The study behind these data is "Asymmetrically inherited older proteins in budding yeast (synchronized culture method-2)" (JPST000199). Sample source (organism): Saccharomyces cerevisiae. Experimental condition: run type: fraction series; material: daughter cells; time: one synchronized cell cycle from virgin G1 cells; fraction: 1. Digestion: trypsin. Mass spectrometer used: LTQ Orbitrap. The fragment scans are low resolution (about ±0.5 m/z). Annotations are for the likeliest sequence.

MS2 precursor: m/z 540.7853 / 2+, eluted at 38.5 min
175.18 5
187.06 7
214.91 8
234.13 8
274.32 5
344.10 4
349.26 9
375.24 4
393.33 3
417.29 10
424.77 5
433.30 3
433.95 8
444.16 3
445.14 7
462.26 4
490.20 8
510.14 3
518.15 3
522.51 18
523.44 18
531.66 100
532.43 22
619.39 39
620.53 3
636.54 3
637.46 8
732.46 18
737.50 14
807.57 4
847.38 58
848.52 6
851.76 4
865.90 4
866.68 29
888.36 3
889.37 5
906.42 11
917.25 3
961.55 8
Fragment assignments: 393.33: y3 +LVR(+6) | 522.51: y4 +E | 636.54: y5 +N | 737.50: y6 +T | 866.68: y7 +E | 433.95: y7²⁺ | 344.10: b3 +DVE | 445.14: b4 +T | 375.24: y3-H2O | 619.39: y5-NH3 | 187.06: a2 | 417.29: a4 | 531.66: precursor-H2O²⁺ | 620.53: y5-NH3 13C
Shortlist:
#1 DVETNELVR(+6): secure
Monoisotopic mass: 1079.5554 Da; Precursor error: +0.6 ppm; Cleavages seen: 5 of 8; Source protein: Glycerol-3-phosphate dehydrogenase, mitochondrial (GUT2, P32191); Position in protein: 266-274; Organism: Saccharomyces cerevisiae; Precursor neutral mass: 1079.556 Da; Residues whose order the peaks leave open: D1-V2, L7-R9